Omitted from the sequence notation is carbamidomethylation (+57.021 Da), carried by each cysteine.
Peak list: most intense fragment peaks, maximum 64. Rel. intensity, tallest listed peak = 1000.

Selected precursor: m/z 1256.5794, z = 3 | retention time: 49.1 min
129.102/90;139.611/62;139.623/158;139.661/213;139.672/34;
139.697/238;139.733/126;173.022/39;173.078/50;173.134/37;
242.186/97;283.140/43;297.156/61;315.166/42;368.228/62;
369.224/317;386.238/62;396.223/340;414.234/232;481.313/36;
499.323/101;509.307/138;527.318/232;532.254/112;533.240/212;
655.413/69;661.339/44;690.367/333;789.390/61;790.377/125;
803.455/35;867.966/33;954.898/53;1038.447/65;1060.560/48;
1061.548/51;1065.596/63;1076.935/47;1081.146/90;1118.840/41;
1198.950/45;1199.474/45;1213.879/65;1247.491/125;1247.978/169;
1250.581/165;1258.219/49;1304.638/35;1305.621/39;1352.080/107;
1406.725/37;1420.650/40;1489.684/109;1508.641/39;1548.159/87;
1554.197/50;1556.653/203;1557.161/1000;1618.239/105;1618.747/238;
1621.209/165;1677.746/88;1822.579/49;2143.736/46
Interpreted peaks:
  533.24 y4
  661.34 y5
  790.38 y6
  1352.08 y21 2+
  1508.64 y24 2+
  1557.16 y25 2+
  1621.21 y26 2+
  1677.75 y27 2+
  315.17 b4
  414.23 b5
  527.32 b6
  655.41 b7
  1065.60 b11
  867.97 b16 2+
  1489.68 b26 2+
  1554.20 b27 2+
  1618.24 b28 2+
  129.10 y1-H2O
  1548.16 y25-H2O 2+
  297.16 b4-H2O
  396.22 b5-H2O
  509.31 b6-H2O
  368.23 b8-NH3 2+
  386.24 a5
  499.32 a6
  1250.58 prec-H2O 3+
  242.19 int. IK
  1618.75 b28 2+ isotope
Top hit: GGLSVIKPPTDEQQQRPQEEEEEEEDEKPQ[+0.9840]CK
Estimated confidence: 0.85
Alternatives: anything else (confidence 0.15)
Calculated mass: 3766.7116 Da
Error: +1.3 ppm
Intensity explained: 56%
Bond coverage: 10 of 31
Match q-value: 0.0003
Observed mass: 3766.716 Da
Order not fixed by the main ion series: G1-S4, P9-D11, E12-R16, P17-D26, P29-K32

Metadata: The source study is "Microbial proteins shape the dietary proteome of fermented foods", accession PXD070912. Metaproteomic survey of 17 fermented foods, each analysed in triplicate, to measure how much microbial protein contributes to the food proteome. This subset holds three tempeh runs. Sample conditions: material: tempeh; extract: SDS lysate, S-Trap tryptic peptides. Protein digestion was performed with trypsin. MS2 spectra: HCD, acquired on Orbitrap Exploris 480.